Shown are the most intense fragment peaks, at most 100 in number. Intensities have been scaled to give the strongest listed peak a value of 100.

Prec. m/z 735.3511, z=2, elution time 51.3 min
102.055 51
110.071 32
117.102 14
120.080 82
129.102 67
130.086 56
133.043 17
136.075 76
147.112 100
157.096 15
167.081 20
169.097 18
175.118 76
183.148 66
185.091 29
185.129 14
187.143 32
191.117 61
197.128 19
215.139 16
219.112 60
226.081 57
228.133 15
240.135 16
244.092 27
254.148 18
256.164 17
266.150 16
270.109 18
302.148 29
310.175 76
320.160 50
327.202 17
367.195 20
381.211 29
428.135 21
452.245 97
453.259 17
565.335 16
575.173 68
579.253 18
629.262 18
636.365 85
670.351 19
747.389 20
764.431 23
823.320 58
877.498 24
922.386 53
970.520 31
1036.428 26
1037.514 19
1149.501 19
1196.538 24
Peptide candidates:
* ENSDM[+15.9949]LQAIAAYK (99%)
Mods: oxidation on M5; Elemental formula: C62H100N16O23S; Calculated monoisotopic mass: 1468.6868 Da; Bonds covered: 9 of 12; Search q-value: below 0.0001; Organism: Phaeocystis antarctica; Observed mass: 1468.688 Da; Residues whose order the peaks leave open: E1-N2, S3-M5
Labelled peaks: 102.055 a(1), 129.102 y(1)-H2O, 130.086 y(1)-NH3, 136.075 imm(Y), 147.112 y(1), 185.129 internal-AI, 226.081 b(2)-H2O, 244.092 b(2), 256.164 internal-AIA, 310.175 y(2), 327.202 internal-AIAA, 381.211 y(3), 428.135 b(4)-H2O, 452.245 y(4), 565.335 y(5), 575.173 b(5)-H2O, 636.365 y(6), 747.389 y(7)-NH3, 764.431 y(7), 877.498 y(8)

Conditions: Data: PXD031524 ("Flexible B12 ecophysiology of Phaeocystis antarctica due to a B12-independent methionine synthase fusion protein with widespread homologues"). Sample species: Phaeocystis antarctica. Digestion of the proteins employed trypsin. Acquired on Q Exactive.